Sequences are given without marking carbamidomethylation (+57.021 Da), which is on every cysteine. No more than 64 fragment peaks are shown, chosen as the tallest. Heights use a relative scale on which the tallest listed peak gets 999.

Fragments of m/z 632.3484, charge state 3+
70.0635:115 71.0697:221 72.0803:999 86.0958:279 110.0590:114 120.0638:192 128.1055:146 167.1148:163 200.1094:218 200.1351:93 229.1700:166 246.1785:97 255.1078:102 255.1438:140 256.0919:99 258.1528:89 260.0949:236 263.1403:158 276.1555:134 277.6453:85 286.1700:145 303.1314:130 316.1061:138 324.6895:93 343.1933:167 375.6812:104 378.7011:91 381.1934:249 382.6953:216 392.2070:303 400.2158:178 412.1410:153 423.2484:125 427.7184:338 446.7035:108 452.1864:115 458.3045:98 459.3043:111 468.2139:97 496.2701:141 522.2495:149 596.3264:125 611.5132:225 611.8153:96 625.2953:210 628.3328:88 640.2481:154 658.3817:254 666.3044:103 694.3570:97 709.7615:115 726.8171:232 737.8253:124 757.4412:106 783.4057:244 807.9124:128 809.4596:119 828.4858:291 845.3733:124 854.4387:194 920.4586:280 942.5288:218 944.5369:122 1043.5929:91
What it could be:
  RVVGQDQAVNAVAEAVLR [high, 90%]
Calculated mass: 1894.0385 Da; Precursor error: -8.0 ppm; Matched intensity: 27%; Termini: one end was not made by the enzyme; Order not shown by the fragments: R1-Q7, A11-V12, A13-E14, A15-R18
Peak identities:
  458.3045 y(4)
  658.3817 y(6)
  828.4858 y(8)
  942.5288 y(9)
  783.4057 b(7)
  392.2070 b(7)++
  854.4387 b(8)
  72.0803 imm(V)
  86.0958 imm(L/I)

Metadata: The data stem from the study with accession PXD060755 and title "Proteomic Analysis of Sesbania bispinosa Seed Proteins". Sample details: organism: Sesbania bispinosa; material: seed; extract: Tris-HCl buffer extract, ammonium sulfate precipitated, SDS-PAGE in-gel tryptic digest. The proteins had been digested by trypsin. The spectra were recorded on 6540 Q-TOF LC/MS.